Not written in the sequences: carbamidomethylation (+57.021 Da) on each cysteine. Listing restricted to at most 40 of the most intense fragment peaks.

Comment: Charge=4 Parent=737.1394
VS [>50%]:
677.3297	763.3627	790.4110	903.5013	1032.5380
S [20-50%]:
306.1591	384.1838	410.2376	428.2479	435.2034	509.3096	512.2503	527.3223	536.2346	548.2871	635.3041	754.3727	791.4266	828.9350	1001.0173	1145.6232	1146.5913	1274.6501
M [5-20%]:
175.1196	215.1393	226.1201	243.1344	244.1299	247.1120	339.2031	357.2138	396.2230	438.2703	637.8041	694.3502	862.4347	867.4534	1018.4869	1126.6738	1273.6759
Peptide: AATLAVPPPEDVQPSAQQLELLELEMR
Conf.: secure
Lower-ranked matches: none in contention
Calculated mass: 2944.5216 Da
Cleavages seen: 15 of 26
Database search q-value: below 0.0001
Peak annotations: 175.1196 -> y1, 215.1393 -> int(TL), 226.1201 -> b3-H2O, 243.1344 -> int(LE), 244.1299 -> b3, 306.1591 -> y2, 339.2031 -> b4-H2O, 357.2138 -> b4, 410.2376 -> b5-H2O, 428.2479 -> b5, 435.2034 -> y3, 509.3096 -> b6-H2O, 512.2503 -> int(PSAQQ), 527.3223 -> b6, 536.2346 -> int(PPPED), 548.2871 -> y4, 635.3041 -> int(PPPEDV), 677.3297 -> y5, 790.4110 -> y6, 828.9350 -> y14++, 903.5013 -> y7, 1032.5380 -> y8, 1145.6232 -> y9, 1273.6759 -> y10

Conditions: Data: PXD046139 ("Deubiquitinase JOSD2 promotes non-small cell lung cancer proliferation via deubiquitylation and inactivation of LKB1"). The sample originates from Homo sapiens. Sample conditions: material: cell lysate affinity pull-down. Proteins were digested with trypsin. Fragmentation was carried out by HCD, with Q Exactive Plus as the instrument.